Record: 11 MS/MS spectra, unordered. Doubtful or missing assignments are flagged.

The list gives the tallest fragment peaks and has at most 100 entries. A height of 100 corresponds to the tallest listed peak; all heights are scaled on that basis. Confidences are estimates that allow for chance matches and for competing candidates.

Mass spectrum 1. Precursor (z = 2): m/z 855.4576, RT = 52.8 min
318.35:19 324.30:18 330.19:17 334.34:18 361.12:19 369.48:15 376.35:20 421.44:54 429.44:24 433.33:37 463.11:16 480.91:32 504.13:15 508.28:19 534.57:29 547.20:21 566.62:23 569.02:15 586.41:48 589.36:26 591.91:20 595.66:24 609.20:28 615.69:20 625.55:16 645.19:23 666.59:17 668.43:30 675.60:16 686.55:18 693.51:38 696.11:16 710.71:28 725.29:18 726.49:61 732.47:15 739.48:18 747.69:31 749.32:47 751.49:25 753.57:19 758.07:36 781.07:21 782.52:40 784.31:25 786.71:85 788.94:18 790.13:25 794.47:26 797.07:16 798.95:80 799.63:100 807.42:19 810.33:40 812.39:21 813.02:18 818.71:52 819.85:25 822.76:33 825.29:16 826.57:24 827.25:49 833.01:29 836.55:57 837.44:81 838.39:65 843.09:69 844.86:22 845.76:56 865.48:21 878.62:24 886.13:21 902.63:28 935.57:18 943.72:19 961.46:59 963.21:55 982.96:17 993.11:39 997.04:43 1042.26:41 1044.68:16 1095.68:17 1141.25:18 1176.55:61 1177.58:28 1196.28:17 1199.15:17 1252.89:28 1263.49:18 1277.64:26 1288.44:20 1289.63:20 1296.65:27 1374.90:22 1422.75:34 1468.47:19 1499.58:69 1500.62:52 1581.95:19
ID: LPPILNALETTNN[Deamidated]GNK
Posterior probability: 75%
Other contenders: LPPILNALETTNNGN[Deamidated]K [15%]
Peak assignments, assuming the first: 318.35 -> y3, 421.44 -> b4, 433.33 -> y4, 534.57 -> b5, 547.20 -> y5, 749.32 -> y7, 798.95 -> y15²⁺, 961.46 -> b9, 1044.68 -> b10-H2O, 1176.55 -> y11, 1177.58 -> y11 isotope, 1277.64 -> b12, 1289.63 -> y12, 1499.58 -> y14, 1500.62 -> y14 isotope

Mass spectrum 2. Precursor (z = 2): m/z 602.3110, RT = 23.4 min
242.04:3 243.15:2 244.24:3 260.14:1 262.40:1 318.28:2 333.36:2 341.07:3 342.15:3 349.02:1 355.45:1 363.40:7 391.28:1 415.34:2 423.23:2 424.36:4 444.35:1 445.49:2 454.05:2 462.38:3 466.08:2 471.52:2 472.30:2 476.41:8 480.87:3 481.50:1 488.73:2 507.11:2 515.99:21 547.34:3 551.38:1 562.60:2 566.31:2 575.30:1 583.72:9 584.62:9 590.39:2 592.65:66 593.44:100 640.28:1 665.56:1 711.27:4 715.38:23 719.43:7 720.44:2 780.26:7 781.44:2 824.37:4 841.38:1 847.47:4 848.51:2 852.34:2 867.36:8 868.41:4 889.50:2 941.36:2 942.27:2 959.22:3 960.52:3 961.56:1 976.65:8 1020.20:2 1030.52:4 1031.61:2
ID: QVSC[Propionamide]PAALTSR
Posterior probability: 90%
Peak assignments: 244.24 -> y2-H2O, 363.40 -> y3, 472.30 -> b4-NH3, 476.41 -> y4, 547.34 -> y5, 593.44 -> p-H2O²⁺, 715.38 -> y7, 824.37 -> b8-NH3, 976.65 -> y9

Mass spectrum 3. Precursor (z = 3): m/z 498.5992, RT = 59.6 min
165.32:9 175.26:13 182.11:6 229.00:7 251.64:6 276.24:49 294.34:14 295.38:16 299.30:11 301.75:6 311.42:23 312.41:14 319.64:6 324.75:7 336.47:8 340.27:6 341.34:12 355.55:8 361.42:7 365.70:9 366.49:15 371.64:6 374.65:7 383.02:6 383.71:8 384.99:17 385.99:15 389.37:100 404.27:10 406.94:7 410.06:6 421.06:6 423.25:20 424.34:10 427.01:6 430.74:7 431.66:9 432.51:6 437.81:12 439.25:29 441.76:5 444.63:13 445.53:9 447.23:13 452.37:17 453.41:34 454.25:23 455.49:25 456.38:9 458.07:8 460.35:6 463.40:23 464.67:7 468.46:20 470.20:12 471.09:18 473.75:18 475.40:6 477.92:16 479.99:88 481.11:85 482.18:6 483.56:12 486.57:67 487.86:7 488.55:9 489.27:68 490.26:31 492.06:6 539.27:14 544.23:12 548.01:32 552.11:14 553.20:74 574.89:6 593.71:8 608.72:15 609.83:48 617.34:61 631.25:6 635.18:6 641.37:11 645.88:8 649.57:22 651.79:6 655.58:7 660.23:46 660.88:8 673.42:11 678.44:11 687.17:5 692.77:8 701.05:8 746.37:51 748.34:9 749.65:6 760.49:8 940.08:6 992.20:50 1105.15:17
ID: LFN[Deamidated]ATTVEDLITR
Posterior probability: 95%
Peak assignments: 175.26 -> y1, 251.64 -> y4²⁺, 276.24 -> y2, 374.65 -> b7²⁺, 389.37 -> y3, 423.25 -> y7²⁺, 439.25 -> b8²⁺, 447.23 -> b4, 473.75 -> y8²⁺, 487.86 -> b9-H2O²⁺, 548.01 -> b5, 553.20 -> b10²⁺, 609.83 -> b11²⁺, 617.34 -> y5, 631.25 -> b6-H2O, 660.23 -> b12²⁺, 746.37 -> y6, 748.34 -> b7, 992.20 -> b9

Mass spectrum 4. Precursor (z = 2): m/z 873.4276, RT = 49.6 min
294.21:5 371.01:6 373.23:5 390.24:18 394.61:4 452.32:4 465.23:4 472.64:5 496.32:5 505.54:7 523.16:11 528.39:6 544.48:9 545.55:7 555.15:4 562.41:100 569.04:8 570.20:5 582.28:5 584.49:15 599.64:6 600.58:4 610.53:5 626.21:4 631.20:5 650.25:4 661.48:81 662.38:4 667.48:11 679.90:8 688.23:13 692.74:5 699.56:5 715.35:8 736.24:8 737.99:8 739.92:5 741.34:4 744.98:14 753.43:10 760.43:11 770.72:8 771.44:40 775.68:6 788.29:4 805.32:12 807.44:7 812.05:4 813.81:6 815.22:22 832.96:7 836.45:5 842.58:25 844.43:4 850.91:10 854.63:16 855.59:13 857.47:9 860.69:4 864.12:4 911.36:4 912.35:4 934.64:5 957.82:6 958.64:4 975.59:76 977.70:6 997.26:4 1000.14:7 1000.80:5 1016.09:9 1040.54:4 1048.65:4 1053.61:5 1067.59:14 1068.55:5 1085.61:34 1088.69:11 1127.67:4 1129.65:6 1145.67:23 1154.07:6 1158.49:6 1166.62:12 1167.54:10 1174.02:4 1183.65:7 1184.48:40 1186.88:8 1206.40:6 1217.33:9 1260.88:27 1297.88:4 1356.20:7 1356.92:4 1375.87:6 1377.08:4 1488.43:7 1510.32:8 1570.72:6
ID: AWIDN[Deamidated]GITNVVGDNTR
Posterior probability: 98%
Peak assignments: 373.23 -> y3-NH3, 390.24 -> y3, 562.41 -> y5, 661.48 -> y6, 662.38 -> y6 isotope, 744.98 -> y14²⁺, 753.43 -> b7-H2O, 760.43 -> y7, 771.44 -> b7, 857.47 -> y8-NH3, 975.59 -> y9, 1067.59 -> b10-H2O, 1085.61 -> b10, 1088.69 -> y10, 1127.67 -> y11-H2O, 1145.67 -> y11, 1166.62 -> b11-H2O, 1167.54 -> b11-H2O isotope, 1184.48 -> b11, 1260.88 -> y12, 1375.87 -> y13

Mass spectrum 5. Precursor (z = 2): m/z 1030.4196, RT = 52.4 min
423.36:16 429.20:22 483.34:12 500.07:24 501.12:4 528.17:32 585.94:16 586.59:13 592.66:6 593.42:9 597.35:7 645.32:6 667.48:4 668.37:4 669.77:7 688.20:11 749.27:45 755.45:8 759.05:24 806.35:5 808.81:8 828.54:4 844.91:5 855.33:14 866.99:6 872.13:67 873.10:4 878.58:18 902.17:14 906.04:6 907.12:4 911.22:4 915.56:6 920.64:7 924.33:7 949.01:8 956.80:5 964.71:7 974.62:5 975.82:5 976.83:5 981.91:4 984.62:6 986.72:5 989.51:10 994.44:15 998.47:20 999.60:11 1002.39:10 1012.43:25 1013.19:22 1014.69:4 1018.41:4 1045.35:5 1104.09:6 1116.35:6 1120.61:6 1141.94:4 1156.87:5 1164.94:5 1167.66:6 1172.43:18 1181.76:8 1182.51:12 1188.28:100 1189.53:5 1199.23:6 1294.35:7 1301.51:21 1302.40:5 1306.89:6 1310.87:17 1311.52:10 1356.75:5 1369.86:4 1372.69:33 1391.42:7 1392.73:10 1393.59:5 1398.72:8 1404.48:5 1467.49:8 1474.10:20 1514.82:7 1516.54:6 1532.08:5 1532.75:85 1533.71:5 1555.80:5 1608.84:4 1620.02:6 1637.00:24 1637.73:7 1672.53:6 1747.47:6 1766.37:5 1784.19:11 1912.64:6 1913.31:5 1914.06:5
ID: C[Carbamidomethyl]N[Ammonia-loss]NGVC[Carbamidomethyl]AIM[Oxidation]YEYYFEK
Posterior probability: 60%
Other contenders: C[Carbamidomethyl]NN[Ammonia-loss]GVC[Carbamidomethyl]AIM[Oxidation]YEYYFEK [15%]
Peak assignments, assuming the first: 423.36 -> y3, 429.20 -> b4, 500.07 -> a5, 528.17 -> b5, 585.94 -> y8-H2O²⁺ or y4, 688.20 -> b6, 749.27 -> y5, 759.05 -> b7, 844.91 -> y13²⁺, 855.33 -> b8-NH3, 872.13 -> b8, 873.10 -> b8 isotope, 878.58 -> y6, 902.17 -> y14²⁺, 1002.39 -> b9-NH3, 1182.51 -> b10, 1188.28 -> y8, 1294.35 -> b11-NH3, 1301.51 -> y9, 1302.40 -> y9 isotope, 1311.52 -> b11, 1372.69 -> y10, 1532.75 -> y11, 1533.71 -> y11 isotope, 1637.73 -> b13

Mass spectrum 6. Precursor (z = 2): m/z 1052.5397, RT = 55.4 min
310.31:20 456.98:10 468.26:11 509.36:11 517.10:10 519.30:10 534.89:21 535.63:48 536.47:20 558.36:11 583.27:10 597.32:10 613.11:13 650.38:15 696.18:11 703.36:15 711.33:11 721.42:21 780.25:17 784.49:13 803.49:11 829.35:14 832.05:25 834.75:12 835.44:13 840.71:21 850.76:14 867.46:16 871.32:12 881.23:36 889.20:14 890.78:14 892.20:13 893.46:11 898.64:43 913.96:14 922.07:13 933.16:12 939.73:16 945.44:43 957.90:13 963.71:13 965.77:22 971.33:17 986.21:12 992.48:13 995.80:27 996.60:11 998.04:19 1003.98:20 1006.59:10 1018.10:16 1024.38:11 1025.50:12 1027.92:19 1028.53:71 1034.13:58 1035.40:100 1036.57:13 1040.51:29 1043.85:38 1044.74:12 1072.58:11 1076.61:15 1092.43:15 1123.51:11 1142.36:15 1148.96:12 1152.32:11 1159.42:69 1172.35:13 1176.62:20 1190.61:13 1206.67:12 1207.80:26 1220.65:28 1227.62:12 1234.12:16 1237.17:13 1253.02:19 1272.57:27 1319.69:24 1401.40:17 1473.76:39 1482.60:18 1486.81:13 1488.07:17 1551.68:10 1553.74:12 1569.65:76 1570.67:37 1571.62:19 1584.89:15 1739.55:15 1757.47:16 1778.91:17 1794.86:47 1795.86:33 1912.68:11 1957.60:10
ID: LAE[Methyl]IFDELTPEEGEAVVTK
Posterior probability: 50%
Other contenders: LAEIFDE[Methyl]LTPEEGEAVVTK [30%]; LAEIFD[Methyl]ELTPEEGEAVVTK [5%]
Peak assignments, assuming the first: 517.10 -> y5, 703.36 -> y7 or b6, 945.44 -> b8, 1028.53 -> b9-H2O, 1043.85 -> p-H2O²⁺, 1159.42 -> y11, 1272.57 -> y12 or b11, 1401.40 -> y13 or b12, 1569.65 -> b14-H2O, 1570.67 -> b14-H2O isotope

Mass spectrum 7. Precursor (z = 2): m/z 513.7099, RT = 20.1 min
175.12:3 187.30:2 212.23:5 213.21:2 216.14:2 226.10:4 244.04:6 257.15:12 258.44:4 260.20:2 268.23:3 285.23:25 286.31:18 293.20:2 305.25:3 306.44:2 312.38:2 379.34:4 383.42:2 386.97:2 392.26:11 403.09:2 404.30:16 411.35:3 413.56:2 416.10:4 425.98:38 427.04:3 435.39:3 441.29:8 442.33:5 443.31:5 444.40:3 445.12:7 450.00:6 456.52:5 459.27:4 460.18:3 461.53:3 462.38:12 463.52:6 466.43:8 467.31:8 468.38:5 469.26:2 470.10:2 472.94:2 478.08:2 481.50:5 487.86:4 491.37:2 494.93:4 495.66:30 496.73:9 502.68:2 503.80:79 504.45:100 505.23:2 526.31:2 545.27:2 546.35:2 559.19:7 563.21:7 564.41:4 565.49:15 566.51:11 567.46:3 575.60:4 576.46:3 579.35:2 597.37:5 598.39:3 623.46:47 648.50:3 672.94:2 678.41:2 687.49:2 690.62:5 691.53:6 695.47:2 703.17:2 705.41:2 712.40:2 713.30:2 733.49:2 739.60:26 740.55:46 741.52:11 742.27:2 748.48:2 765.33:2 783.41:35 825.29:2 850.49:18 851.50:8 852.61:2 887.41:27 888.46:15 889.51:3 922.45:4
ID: NQ[Deamidated]C[Carbamidomethyl]PFGM[Oxidation]R
Posterior probability: 60%
Other contenders: N[Deamidated]QC[Carbamidomethyl]PFGM[Oxidation]R [40%]
Peak assignments, assuming the first: 175.12 -> y1, 216.14 -> a2, 305.25 -> y2-NH3, 379.34 -> y3, 392.26 -> y6²⁺, 404.30 -> b3, 504.45 -> p-H2O²⁺, 526.31 -> y4, 623.46 -> y5, 648.50 -> b5, 783.41 -> y6

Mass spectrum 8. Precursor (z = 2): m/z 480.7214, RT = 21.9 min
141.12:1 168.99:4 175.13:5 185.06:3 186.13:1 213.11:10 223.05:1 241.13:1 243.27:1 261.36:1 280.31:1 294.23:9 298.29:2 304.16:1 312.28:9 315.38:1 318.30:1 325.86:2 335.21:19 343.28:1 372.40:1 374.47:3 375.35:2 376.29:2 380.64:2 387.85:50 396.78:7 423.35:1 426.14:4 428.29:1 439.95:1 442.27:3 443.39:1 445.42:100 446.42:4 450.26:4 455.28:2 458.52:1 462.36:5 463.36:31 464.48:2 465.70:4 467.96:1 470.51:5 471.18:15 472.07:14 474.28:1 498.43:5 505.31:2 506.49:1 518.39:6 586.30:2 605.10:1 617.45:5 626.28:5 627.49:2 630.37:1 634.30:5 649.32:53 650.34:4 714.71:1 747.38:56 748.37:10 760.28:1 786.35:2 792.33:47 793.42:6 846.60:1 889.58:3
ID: APE[Methyl]WQC[Carbamidomethyl]R
Posterior probability: 90%
Peak assignments: 168.99 -> b2, 175.13 -> y1, 294.23 -> b3-H2O, 312.28 -> b3, 335.21 -> y2, 387.85 -> y5-H2O²⁺, 396.78 -> y5²⁺, 445.42 -> y6²⁺, 463.36 -> y3, 464.48 -> y3 isotope, 626.28 -> b5, 649.32 -> y4, 650.34 -> y4 isotope, 786.35 -> b6, 792.33 -> y5, 793.42 -> y5 isotope, 889.58 -> y6

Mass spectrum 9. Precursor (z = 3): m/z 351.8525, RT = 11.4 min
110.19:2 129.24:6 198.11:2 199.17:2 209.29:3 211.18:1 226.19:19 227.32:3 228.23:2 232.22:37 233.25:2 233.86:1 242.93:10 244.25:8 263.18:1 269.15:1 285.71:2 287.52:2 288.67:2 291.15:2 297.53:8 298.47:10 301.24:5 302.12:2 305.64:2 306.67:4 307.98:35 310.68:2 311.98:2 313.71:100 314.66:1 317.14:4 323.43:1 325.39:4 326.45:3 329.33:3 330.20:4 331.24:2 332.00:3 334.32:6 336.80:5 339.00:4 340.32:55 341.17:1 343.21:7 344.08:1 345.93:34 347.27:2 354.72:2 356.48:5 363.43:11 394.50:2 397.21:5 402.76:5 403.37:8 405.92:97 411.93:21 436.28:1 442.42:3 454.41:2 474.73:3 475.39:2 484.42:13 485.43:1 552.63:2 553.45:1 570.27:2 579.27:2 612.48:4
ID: DKVVQHN[Deamidated]GR
Posterior probability: 98%
Peak assignments: 110.19 -> immonium H, 226.19 -> b2-H2O, 232.22 -> y2, 242.93 -> y4²⁺, 244.25 -> b2, 313.71 -> y8³⁺, 343.21 -> b3, 345.93 -> p-H2O³⁺, 347.27 -> y3, 405.92 -> y7²⁺, 411.93 -> b7²⁺, 442.42 -> b4, 484.42 -> y4, 485.43 -> y4 isotope, 570.27 -> b5, 612.48 -> y5

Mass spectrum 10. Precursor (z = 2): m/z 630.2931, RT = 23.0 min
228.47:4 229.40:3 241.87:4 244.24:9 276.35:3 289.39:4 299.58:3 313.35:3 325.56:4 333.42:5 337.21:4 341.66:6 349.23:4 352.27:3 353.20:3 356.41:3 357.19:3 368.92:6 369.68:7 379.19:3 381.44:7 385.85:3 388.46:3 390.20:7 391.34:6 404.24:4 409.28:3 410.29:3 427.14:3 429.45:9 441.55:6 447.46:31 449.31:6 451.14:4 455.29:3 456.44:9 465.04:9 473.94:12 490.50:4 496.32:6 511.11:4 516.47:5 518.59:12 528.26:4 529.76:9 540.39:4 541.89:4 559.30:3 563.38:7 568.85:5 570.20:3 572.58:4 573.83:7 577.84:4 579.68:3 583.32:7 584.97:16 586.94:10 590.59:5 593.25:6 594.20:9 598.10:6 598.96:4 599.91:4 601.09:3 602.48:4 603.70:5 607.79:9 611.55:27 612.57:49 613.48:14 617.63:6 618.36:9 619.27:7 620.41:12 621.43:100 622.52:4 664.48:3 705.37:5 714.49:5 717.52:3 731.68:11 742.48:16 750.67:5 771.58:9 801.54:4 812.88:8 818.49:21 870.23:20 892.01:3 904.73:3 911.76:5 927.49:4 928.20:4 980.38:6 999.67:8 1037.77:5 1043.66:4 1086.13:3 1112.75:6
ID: C[Carbamidomethyl]AVQ[Ammonia-loss]SNVAGGGTR
Posterior probability: 65%
Peak assignments: 276.35 -> y2, 313.35 -> b3-H2O, 333.42 -> y3, 390.20 -> y4, 429.45 -> y5-H2O, 447.46 -> y5, 456.44 -> y10-H2O²⁺, 518.59 -> y6, 621.43 -> p-H2O²⁺, 731.68 -> y8, 742.48 -> b7, 801.54 -> y9-NH3, 818.49 -> y9, 927.49 -> b10

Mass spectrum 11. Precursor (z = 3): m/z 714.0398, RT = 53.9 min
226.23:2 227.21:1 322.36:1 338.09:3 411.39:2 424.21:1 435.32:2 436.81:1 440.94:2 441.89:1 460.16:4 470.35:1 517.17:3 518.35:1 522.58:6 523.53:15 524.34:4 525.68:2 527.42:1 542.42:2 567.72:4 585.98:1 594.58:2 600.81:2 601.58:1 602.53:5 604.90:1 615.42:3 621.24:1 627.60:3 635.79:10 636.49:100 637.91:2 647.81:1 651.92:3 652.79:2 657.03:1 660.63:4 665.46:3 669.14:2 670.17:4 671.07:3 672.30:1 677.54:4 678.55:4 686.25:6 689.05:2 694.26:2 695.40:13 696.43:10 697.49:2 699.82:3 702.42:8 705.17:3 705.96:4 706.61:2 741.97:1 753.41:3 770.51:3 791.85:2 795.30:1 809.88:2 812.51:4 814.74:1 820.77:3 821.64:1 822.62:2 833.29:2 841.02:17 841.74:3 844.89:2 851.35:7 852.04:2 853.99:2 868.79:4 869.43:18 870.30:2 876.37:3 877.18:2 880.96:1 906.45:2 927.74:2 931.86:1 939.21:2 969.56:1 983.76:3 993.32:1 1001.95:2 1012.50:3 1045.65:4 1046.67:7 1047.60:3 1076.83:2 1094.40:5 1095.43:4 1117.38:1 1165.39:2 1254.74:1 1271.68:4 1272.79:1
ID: DATTAGPVGVPQPQN[Deamidated]AISIFR
Posterior probability: 55%
Other contenders: DATTAGPVGVPQPQ[Deamidated]NAISIFR [25%]; DATTAGPVGVPQ[Deamidated]PQNAISIFR [20%]
Peak assignments, assuming the first: 460.16 -> b5, 517.17 -> b6, 523.53 -> y9²⁺, 636.49 -> y11²⁺, 695.40 -> b8-H2O, 770.51 -> b9, 812.51 -> y15²⁺, 841.02 -> y16²⁺, 869.43 -> b10, 870.30 -> b10 isotope, 1046.67 -> y9, 1047.60 -> y9 isotope, 1271.68 -> y11, 1272.79 -> y11 isotope

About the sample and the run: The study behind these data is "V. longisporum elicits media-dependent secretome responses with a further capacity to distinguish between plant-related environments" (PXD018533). The sample originates from Verticillium longisporum. The sample: strain: Vl43; material: culture supernatant (exoproteome); medium: simulated xylem medium; time: 4 days in test medium after 4 days pre-culture. Cleavage enzyme: trypsin. Recorded with CID fragmentation (instrument: LTQ Orbitrap Velos). Fragment tolerance: 0.5 m/z.